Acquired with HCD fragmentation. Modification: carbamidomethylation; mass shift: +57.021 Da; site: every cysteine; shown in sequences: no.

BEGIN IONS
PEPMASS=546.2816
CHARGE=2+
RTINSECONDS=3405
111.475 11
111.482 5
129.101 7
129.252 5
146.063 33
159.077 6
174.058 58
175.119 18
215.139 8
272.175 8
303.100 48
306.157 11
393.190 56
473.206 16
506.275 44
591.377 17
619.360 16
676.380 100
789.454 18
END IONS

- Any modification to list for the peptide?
  Yes - acetylation on the N-terminus.

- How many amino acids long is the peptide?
  Residues: 9.

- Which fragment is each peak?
  676.38	y6
174.06	b1
393.19	y3
303.10	b2
506.28	y4
146.06	a1
175.12	y1
473.21	b4
619.36	y5
306.16	y2

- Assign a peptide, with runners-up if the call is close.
  (ac)-MELGLLSMR - 99%